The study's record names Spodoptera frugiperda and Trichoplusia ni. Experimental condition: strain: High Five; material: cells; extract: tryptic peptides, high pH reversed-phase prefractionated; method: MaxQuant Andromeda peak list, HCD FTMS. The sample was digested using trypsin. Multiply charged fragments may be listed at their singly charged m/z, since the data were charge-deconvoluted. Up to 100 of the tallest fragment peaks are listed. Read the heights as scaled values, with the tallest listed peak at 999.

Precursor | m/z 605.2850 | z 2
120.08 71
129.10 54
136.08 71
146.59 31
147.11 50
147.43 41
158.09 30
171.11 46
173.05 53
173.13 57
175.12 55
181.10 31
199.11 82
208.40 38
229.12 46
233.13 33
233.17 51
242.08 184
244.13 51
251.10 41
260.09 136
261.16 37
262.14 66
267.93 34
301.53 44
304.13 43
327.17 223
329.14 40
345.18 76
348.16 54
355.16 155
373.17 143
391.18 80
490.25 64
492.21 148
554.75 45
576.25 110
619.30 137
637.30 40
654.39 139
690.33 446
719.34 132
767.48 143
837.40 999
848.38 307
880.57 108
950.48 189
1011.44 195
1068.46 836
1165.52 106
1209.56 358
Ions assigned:
y(1)+ +K	147.11
y(2)+ +D	262.14
y(3)+ +E	391.18
y(4)+ +V	490.25
y(5)+ +E	619.30
y(6)+ +A	690.33
y(7)+ +F	837.40
y(8)+ +I	950.48
b(2)+ +GN[Deamidated]	173.05
b(3)+ +S	260.09
b(4)+ +I	373.17
y(1)-H2O+	129.10
y(2)-H2O+	244.13
b(3)-H2O+	242.08
b(4)-H2O+	355.16
a(4)+	345.18
parent+	1209.56
int(EV)	229.12
int(IF-CO)	233.17
int(IF)	261.16
int(FAE)	348.16
Imm-F	120.08
Top hit: GN[Deamidated]SIFAEVEDK
Confidence: confident, 99%
Could also be: none
Elemental formula: C52H80N12O21
Theoretical neutral mass: 1208.5561 Da
Precursor mass error: -0.5 ppm
Intensity explained: 52%
Bond coverage: 9 of 10
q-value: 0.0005